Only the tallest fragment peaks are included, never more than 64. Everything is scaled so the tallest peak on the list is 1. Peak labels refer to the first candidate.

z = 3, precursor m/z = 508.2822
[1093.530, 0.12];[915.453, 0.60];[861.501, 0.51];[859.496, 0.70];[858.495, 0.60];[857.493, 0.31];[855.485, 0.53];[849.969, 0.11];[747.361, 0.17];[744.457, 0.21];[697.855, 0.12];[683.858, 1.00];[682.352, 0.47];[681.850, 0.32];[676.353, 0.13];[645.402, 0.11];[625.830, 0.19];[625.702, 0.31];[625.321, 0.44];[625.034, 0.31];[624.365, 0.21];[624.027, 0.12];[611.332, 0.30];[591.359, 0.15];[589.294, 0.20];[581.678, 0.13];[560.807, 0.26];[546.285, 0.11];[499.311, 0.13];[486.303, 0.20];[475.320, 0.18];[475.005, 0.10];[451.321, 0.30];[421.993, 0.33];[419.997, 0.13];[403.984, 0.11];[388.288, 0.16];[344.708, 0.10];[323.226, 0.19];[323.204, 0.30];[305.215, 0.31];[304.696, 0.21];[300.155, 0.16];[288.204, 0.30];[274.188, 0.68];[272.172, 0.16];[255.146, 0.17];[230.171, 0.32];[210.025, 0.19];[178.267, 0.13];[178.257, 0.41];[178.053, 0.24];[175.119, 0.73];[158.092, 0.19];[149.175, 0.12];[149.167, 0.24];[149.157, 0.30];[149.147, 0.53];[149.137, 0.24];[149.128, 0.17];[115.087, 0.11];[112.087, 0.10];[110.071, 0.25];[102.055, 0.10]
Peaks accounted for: y1 = 175.119, y2 = 274.188, y5 = 589.294, y7 = 747.361, y9 = 915.453, b2^2 = 304.696, b8^2 = 560.807, y1-17 = 158.092, b2-17 = 591.359, b3-17^2 = 344.708, imm E = 102.055, imm R-17 = 112.087, cleaved tag = 305.215
Peptide: (+304.21)-FRPASAGEEVR (99%)
Formula: C60[13C]7H108N18[15N]2O20
Error: +1.5 ppm
Matched intensity: 22%
From protein: Torsin-1A-interacting protein 1 (Tor1aip1, Q921T2)
Species: Mus musculus
Neutral mass: 1521.825 Da

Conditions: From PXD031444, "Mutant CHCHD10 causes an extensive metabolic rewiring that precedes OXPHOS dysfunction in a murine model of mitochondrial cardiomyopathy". Organism of origin: Mus musculus. The sample: material: heart. Proteins were cut into peptides with trypsin. Peptides were fragmented with HCD and the spectra were recorded on Orbitrap Fusion Lumos.